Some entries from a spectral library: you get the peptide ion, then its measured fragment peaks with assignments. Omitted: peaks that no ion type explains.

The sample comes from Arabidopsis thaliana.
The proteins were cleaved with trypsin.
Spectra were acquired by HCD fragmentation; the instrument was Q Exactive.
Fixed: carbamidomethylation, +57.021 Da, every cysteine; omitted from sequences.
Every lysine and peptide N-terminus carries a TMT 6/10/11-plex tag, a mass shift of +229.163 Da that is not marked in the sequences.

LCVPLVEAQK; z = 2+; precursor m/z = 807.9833
(183.148 6) internal PL-CO
(211.143 8) internal PL
(230.169 100) cleaved tag
(310.211 5) internal VPL
(315.258 19) a1
(343.252 33) b1
(376.274 33) y1
(439.254 4) internal PLVE
(475.287 16) a2
(487.306 4) y2-NH3
(503.282 86) b2
(504.329 16) y2
(510.288 4) internal PLVEA
(574.356 42) a3
(575.367 36) y3
(602.350 51) b3
(699.403 4) b4
(704.410 24) y4
(784.483 6) a5
(785.466 4) y5-H2O
(799.473 4) p-NH3 2+
(803.479 15) y5
(812.490 17) b5
(911.554 14) b6
(916.564 7) y6
(1012.614 5) a7
(1013.614 83) y7
(1040.596 14) b7
(1111.639 7) b8
(1112.672 11) y8
(1239.701 5) b9
(1272.716 15) y9
Posterior probability: 99%

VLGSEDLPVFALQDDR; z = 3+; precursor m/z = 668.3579
(120.080 26) immonium F
(158.092 2) y1-NH3
(169.133 36) internal PV-CO
(175.118 24) y1
(183.149 8) internal LP-CO
(191.117 3) internal FA-CO
(197.127 17) internal PV
(201.122 4) internal DL-CO
(211.143 5) internal LP
(217.082 3) internal SE
(219.112 4) internal FA
(229.119 3) internal DL
(230.169 25) cleaved tag
(245.076 3) internal ED
(290.144 19) y2
(301.243 5) a1
(329.237 14) b1
(332.110 3) internal SED
(344.197 4) internal PVF
(388.141 2) y3-NH3
(405.170 6) y3
(415.231 6) internal PVFA
(442.320 11) b2
(499.342 8) b3
(516.207 3) y4-NH3
(533.229 7) y4
(558.376 3) a4
(568.359 3) b4-H2O
(586.374 8) b4
(646.313 13) y5
(715.418 9) b5
(717.350 19) y6
(812.430 3) b6-H2O
(830.442 100) b6
(864.417 34) y7
(915.528 7) a7
(943.522 27) b7
(963.479 9) y8
(1060.542 23) y9
(1061.532 13) y9 M+1
Posterior probability: 99%

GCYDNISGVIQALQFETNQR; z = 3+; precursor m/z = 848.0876
(120.080 32) immonium F
(136.075 26) immonium Y
(175.119 30) y1
(230.170 61) cleaved tag
(242.150 37) internal IQ
(313.184 30) internal IQA
(518.269 24) y4
(647.317 20) y5
(725.318 43) b4
(794.377 49) y6
(839.354 99) b5
(905.432 17) y7-NH3
(922.440 36) y7
(923.458 24) y7 M+1
(952.440 36) b6
(1035.510 64) y8
(1078.473 15) b8-H2O
(1096.486 100) b8
(1106.550 31) y9
(1195.570 43) b9
(1234.623 26) y10
(1347.686 22) y11
Posterior probability: 99%

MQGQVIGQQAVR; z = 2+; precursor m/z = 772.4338
(112.088 2) immonium R-NH3
(158.093 4) y1-NH3
(175.119 19) y1
(230.171 34) cleaved tag
(257.161 2) y2-NH3
(314.150 2) internal QGQ
(333.218 6) a1
(345.225 2) y3
(361.211 6) b1
(461.279 2) a2
(489.273 6) b2
(546.296 3) b3
(646.357 4) a4
(658.370 4) y6
(659.363 2) y6 M+1
(674.357 100) b4
(763.913 3) p-NH3 2+
(764.426 2) p-NH3 2+ M+1
(764.940 2) p-NH3 2+ M+2
(870.506 5) y8
(886.506 4) b6
(943.530 3) b7
(1055.605 4) y10
(1056.591 3) y10 M+1
(1071.596 3) b8
(1166.629 2) y11-NH3
(1183.661 6) y11
Posterior probability: 90%